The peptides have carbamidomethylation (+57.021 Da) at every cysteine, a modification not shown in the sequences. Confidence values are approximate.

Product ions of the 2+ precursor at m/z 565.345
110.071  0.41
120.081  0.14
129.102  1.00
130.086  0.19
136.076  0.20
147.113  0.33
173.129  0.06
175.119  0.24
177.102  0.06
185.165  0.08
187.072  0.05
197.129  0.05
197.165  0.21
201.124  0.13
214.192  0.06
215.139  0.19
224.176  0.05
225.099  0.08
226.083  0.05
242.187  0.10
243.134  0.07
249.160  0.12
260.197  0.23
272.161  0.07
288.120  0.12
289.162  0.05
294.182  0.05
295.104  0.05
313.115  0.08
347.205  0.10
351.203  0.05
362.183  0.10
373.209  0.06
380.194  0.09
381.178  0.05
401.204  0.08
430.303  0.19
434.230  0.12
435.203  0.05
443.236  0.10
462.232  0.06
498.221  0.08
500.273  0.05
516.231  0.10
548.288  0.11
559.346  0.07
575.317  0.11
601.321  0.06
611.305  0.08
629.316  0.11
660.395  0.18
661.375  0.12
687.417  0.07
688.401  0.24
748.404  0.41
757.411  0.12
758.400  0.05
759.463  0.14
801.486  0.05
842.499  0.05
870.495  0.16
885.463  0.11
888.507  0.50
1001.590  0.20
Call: KIEVTEGILK (0.99)
Calculated monoisotopic mass: 1128.6754 Da
Matched intensity: 43%
Cleavages seen: 9 of 9
Protein match: Cobyric acid synthase (cobQ, D5RAB2)
Observed mass: 1128.675 Da
Order not shown by the fragments: none
Marked peaks: 147.113 y1; 260.197 y2; 430.303 y4; 559.346 y5; 660.395 y6; 759.463 y7; 888.507 y8; 1001.590 y9; 242.187 b2; 757.411 b7; 870.495 b8; 129.102 y1-H2O; 130.086 y1-NH3; 224.176 b2-H2O; 214.192 a2; 842.499 a8; 288.120 int TEG; 401.204 int TEGI
Probable co-eluting peptide: EIHSLLMER (2+, m/z 564.30): 175.119 y1; 243.134 b2; 380.194 b3; 435.203 y3; 548.288 y4; 661.375 y5; 748.404 y6; 885.463 y7

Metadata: Species of origin: Fusobacterium nucleatum subsp. nucleatum ATCC 23726. Experimental condition: strain: ATCC 23726; material: cells; genome: NZ_CP028109.1. The peptides come from proteins digested with trypsin. Instrument: Orbitrap Fusion; fragmentation: HCD.